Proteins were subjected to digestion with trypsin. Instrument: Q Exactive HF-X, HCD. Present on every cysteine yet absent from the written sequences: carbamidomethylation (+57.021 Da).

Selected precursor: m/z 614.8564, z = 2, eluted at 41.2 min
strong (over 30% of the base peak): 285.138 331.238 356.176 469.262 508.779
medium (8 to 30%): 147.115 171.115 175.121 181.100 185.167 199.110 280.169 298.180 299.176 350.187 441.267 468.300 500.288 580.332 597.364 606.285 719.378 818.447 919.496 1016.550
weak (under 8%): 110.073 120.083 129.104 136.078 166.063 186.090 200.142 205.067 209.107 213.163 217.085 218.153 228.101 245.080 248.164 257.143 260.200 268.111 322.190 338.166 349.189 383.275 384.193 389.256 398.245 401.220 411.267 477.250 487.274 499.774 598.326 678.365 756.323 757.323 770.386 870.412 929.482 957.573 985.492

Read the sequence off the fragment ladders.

A precursor at m/z 614.8564 with charge 2+ means a neutral mass of 1227.698 Da.

y ladder, read from the C-terminal end, beginning with water plus a proton (19.018):
y1 175.121: +156.103 = R
y3 349.189: +174.068 = tentatively S + S
y4 477.250: +128.061 = Q
y6 719.378: +242.128 = tentatively E + L/I, or K + N, order unknown
y7 818.447: +99.069 = V
y8 919.496: +101.049 = T
y9 1016.550: +97.054 = P
What remains between the final y ion and the whole peptide (MH+)? 212.16 = tentatively L/I + V, order unknown

b series from the N-terminal end, starting value H+ (1.007):
b2 213.163: +212.156 = tentatively L/I + V, order unknown
b4 411.267: +198.104 = tentatively P + T, order unknown

Combined: <gap 212.156>PTV<gap 242.128>Q<gap 174.068>R. These steps give only the mass of each gap.

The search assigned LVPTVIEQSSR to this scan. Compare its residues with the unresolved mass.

The gap of 212.156 is LV, calculated 212.152.
The gap of 242.128 is IE, calculated 242.127.
The gap of 174.068 is SS, calculated 174.064.
Its calculated mass is 1227.682 Da, and the precursor gives 1227.698.

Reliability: 0.99
Marked peaks: 175.121 is y1+ | 185.167 is a2+ | 213.163 is b2+ | 280.169 is internal VPT-H2O | 298.180 is internal VPT | 349.189 is y3+ | 411.267 is b4+ | 477.250 is y4+ | 499.774 is y9-H2O++ | 508.779 is y9++ | 719.378 is y6+ | 818.447 is y7+ | 919.496 is y8+ | 1016.550 is y9+